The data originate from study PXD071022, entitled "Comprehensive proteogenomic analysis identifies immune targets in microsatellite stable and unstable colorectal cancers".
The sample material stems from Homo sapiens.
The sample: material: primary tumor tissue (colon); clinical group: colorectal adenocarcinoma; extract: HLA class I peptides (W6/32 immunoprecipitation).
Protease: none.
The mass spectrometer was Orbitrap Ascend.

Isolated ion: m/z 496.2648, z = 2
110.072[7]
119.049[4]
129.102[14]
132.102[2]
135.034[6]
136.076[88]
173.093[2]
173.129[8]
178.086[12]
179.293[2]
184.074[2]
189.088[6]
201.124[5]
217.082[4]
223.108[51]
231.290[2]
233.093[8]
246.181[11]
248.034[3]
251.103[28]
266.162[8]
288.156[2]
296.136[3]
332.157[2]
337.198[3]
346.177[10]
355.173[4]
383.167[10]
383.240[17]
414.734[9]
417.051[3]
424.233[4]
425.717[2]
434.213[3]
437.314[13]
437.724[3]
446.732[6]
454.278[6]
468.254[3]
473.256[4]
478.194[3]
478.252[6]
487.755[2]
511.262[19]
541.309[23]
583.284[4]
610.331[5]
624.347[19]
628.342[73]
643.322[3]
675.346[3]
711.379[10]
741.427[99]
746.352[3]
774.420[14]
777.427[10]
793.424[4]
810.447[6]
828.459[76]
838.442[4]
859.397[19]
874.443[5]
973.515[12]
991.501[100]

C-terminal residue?
V, that is, valine.

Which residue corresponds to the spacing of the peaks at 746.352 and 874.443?
The residue matching the gap of 128.091 is lysine (K), residue mass 128.095.

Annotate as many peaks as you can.
110.072: Imm-H | 136.076: Imm-Y | 173.129: internal SL-CO | 201.124: internal SL | 223.108: a2 | 233.093: b2-H2O | 246.181: y2 | 251.103: b2 | 266.162: internal HK | 288.156: internal SLS | 296.136: internal SAH | 337.198: internal AHK | 346.177: b3-H2O | 383.167: internal SSAH | 383.240: y3 | 414.734: y8^2 | 424.233: internal SAHK | 437.724: b8^2 | 454.278: y4 | 487.755: p-NH3^2 | 541.309: y5 | 610.331: y6-H2O | 628.342: y6 | 741.427: y7 | 746.352: b7 | 810.447: y8-H2O | 828.459: y8 | 874.443: b8

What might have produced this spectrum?
YSLSSAHKV
Certainty: 0.99

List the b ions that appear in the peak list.
b2, b7 and b8.

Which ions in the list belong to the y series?
y2, y3, y4, y5, y6, y7 and y8.